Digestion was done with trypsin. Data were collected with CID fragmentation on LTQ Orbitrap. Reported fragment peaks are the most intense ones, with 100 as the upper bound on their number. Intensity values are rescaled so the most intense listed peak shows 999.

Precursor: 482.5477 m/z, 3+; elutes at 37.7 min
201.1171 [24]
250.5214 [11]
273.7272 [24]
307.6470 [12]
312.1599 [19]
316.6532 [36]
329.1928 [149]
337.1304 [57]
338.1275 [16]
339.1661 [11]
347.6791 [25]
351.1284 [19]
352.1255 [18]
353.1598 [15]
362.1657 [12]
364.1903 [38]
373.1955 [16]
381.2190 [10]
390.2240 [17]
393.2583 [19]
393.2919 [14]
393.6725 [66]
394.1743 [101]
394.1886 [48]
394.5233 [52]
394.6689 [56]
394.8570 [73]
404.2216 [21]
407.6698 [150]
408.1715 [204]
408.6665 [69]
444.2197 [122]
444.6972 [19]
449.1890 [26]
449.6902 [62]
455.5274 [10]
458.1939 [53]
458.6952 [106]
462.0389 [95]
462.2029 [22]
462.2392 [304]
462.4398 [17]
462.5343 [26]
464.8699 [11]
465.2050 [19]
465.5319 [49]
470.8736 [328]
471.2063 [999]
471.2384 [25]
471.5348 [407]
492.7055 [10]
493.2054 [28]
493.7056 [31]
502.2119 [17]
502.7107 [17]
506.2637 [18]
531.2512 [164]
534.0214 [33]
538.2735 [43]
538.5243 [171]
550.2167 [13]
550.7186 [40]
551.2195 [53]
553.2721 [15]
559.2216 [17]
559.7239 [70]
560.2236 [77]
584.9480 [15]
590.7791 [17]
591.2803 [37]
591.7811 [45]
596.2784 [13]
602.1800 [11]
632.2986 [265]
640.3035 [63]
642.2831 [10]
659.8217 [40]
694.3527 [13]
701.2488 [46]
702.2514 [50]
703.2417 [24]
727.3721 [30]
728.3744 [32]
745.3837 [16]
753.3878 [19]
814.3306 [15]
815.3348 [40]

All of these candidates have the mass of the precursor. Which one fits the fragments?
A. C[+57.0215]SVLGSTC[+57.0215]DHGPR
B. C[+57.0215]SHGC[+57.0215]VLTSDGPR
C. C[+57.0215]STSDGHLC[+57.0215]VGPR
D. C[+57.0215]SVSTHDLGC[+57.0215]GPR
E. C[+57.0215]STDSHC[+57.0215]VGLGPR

C[+57.0215]SHGC[+57.0215]VLTSDGPR, labeled B. A count of matched b and y ions gives 4 for A, 14 for B, 2 for C, 2 for D and 2 for E.

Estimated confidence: very high, 99%
Peak annotations: 329.1928 y3, 444.2197 y4, 531.2512 y5, 632.2986 y6, 316.6532 y6++, 745.3837 y7, 373.1955 y7++, 602.1800 b5, 701.2488 b6, 351.1284 b6++, 814.3306 b7, 407.6698 b7++, 458.1939 b8++, 559.2216 b10++, 307.6470 y6-H2O++, 727.3721 y7-H2O, 364.1903 y7-H2O++, 590.7791 y11-H2O++, 449.1890 b8-H2O++, 492.7055 b9-H2O++, 550.2167 b10-H2O++